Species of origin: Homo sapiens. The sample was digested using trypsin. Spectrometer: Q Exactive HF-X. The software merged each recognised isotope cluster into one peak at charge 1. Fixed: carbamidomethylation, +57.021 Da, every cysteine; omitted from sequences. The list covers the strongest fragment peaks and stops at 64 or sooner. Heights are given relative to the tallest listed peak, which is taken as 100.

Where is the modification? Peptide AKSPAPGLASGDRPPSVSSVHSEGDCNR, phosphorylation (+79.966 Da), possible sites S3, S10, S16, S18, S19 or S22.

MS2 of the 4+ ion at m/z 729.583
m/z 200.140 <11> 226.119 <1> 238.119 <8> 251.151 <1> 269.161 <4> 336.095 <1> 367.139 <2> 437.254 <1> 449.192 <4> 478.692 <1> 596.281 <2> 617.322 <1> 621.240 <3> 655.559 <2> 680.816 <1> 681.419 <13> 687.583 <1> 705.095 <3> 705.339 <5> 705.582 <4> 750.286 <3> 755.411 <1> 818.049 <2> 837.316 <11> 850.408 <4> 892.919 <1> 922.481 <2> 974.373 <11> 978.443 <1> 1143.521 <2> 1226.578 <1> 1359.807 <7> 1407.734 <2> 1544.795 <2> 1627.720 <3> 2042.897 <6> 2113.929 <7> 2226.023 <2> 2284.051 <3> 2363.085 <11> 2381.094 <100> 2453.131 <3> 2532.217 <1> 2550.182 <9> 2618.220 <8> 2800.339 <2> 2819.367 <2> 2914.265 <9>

AKS(ph)PAPGLASGDRPPSVSSVHSEGDCNR, with S3 as the site. S3, not S10, is consistent with y(19) at 2042.897, y(20) at 2113.929 and y(23) at 2381.094. Looking at y(19) at 2042.897, y(20) at 2113.929 and y(23) at 2381.094, the match is with S3, not with S16. Ion evidence (y(19) at 2042.897, y(20) at 2113.929 and y(23) at 2381.094) fits S3, not S18.

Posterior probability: 0.99
What each peak is:
mz,ion
200.140,b(2)
226.119,APG internal
269.161,b(3)-H3PO4
336.095,S(ph)PA internal
367.139,b(3)
437.254,b(5)-H3PO4
449.192,y(3)
478.692,y(8)-H2O²⁺
621.240,y(5)
705.095,prec-H3PO4⁴⁺
705.339,prec-H3PO4⁴⁺+i
750.286,y(6)
818.049,y(24)³⁺
837.316,y(7)
850.408,y(25)³⁺
922.481,b(20)-H3PO4²⁺
974.373,y(8)
978.443,y(18)²⁺
1226.578,y(24)²⁺
1627.720,y(15)
2042.897,y(19)
2113.929,y(20)
2284.051,y(22)
2363.085,y(23)-H2O
2381.094,y(23)
2618.220,y(26)-H3PO4